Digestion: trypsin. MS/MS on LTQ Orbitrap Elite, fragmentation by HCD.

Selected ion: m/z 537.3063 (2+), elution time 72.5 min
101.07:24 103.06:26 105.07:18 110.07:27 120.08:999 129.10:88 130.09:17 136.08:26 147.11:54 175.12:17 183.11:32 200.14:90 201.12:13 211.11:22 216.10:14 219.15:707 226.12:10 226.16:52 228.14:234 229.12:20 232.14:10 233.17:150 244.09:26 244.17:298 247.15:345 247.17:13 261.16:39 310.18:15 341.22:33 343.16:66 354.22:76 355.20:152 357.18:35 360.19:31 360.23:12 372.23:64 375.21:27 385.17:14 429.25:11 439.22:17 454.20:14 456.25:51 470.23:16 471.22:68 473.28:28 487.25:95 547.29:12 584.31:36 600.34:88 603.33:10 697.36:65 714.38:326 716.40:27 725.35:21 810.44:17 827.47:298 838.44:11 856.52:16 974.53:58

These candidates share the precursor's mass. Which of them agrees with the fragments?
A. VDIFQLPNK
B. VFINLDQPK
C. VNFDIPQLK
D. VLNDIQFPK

Answer: B
The matched b and y ions number 3 for A, 10 for B, 2 for C and 3 for D.

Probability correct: 99%
Marked peaks: 120.08 Imm-F | 219.15 a2 | 247.15 b2 | 714.38 y6 | 244.17 y2 | 827.47 y7 | 228.14 int IN | 355.20 y3-NH3 | 233.17 int FI-CO | 487.25 y4 | 200.14 int IN-CO | 600.34 y5 | 129.10 y1-H2O | 354.22 y3-H2O | 471.22 int NLDQ | 343.16 int NLD | 697.36 y6-NH3 | 372.23 y3 | 974.53 y8 | 147.11 y1 | 226.16 y2-H2O | 456.25 int INLD | 261.16 int FI | 357.18 int LDQ | 341.22 int INL | 375.21 int FIN | 244.09 int DQ | 101.07 Imm-Q | 229.12 int LD | 810.44 y7-NH3 | 130.09 y1-NH3 | 470.23 y4-NH3 | 216.10 int DQ-CO | 201.12 int LD-CO | 360.23 b3 | 226.12 int QP